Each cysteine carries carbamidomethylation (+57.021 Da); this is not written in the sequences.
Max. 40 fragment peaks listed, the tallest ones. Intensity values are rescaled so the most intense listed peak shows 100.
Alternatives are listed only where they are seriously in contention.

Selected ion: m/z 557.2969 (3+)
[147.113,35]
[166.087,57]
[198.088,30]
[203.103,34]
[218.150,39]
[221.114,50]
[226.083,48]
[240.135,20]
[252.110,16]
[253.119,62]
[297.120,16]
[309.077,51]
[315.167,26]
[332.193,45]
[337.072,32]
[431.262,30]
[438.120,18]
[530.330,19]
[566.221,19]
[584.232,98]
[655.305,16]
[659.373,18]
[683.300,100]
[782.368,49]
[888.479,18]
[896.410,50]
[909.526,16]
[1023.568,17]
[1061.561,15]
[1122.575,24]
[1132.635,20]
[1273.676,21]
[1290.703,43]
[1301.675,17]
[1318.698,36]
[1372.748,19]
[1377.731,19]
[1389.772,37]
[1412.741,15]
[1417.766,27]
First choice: KEHNSGANRKPVVSF
Estimated probability: 0.90
Not ruled out: none found
Modifications: none
Elemental formula: C72H116N24O22
Theoretical neutral mass: 1668.8696 Da
Precursor mass error: -0.4 ppm
Intensity explained: 27%
Backbone bonds with an ion: 5 of 14
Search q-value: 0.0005
Protein: Succinate--CoA ligase [ADP/GDP-forming] subunit alpha, mitochondrial (sucl-1, P53596)
Location: 249-263
Taxon: Caenorhabditis elegans
Precursor neutral mass: 1668.869 Da
Peak labels:
166.09 y1
240.14 b2-H2O
253.12 y2
659.37 y6-NH3
1122.58 b10
1290.70 a12
1301.68 b12-NH3
1318.70 b12
1389.77 a13
1412.74 y13
1417.77 b13

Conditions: The sample derives from Caenorhabditis elegans. The sample: strain: syp-4::ha(ie29); gfp::cosa-1(meIs8); genotype: HA-tagged SYP-4, GFP-tagged COSA-1; material: meiotic nuclei from germline; time: young adult (48 hours after L1); medium: peptone-enriched nematode growth medium with E. coli OP50; treatment: bait: anti-HA antibody (SYP-4::HA); extract: anti-HA immunoprecipitation, in-gel digestion. Peptides were produced with chymotrypsin as the protease.